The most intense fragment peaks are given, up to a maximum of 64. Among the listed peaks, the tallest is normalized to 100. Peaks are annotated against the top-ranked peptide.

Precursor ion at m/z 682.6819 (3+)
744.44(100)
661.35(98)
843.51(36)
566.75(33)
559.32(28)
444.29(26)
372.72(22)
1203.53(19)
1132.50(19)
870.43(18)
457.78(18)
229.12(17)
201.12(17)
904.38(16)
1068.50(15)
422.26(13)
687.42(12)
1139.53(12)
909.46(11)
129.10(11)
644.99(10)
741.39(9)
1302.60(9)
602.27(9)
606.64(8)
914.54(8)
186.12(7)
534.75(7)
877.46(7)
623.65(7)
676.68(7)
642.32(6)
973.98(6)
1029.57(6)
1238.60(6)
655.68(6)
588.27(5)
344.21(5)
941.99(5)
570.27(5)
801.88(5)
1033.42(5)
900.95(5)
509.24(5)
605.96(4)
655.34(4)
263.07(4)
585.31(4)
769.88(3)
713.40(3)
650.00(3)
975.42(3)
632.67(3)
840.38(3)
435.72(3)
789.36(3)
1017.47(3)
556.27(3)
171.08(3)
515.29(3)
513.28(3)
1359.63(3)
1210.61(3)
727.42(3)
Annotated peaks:
m/z 186.12: int(GK)
m/z 201.12: a2
m/z 229.12: b2
m/z 263.07: int(M[Oxidation]D)
m/z 344.21: y6^2
m/z 372.72: y7^2
m/z 422.26: y8^2
m/z 435.72: b8^2
m/z 444.29: y4
m/z 457.78: y9^2
m/z 509.24: b9^2
m/z 513.28: b5
m/z 515.29: y10^2
m/z 559.32: y5
m/z 566.75: b10^2
m/z 602.27: b11^2
m/z 606.64: y17^3
m/z 642.32: b6
m/z 661.35: p-CH4SO^3
m/z 676.68: p-H2O^3
m/z 687.42: y6
m/z 713.40: a7
m/z 727.42: y7-NH3
m/z 741.39: b7
m/z 744.44: y7
m/z 801.88: b15^2
m/z 843.51: y8
m/z 870.43: b8
m/z 877.46: y17-CH4SO^2
m/z 900.95: y17-NH3^2
m/z 909.46: y17^2
m/z 914.54: y9
m/z 941.99: y18-CH4SO^2
m/z 973.98: y18^2
m/z 1017.47: b9
m/z 1029.57: y10
m/z 1068.50: b10-CH4SO
m/z 1132.50: b10
m/z 1139.53: b11-CH4SO
m/z 1203.53: b11
m/z 1238.60: b12-CH4SO
m/z 1302.60: b12
m/z 1359.63: b13
Shortlist:
1. VEGAREVEM[Oxidation]DAVGKDGRVI | 99%
Modifications: oxidation on M9
Chemical formula: C84H144N26O31S
Intensity explained: 85%
Backbone bonds with an ion: 13 of 18
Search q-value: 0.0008
Protein match: Carbamoyl-phosphate synthase [ammonia], mitochondrial (CPS1, P31327)

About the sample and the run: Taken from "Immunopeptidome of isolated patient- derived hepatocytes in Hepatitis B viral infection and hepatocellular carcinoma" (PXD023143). In terms of species, the sample is from Homo sapiens. Recorded for this sample: extract: HLA-I bound peptides (immunoprecipitation). The peptides were measured without protease digestion. Fragmentation by HCD; spectra measured on Orbitrap Fusion Lumos.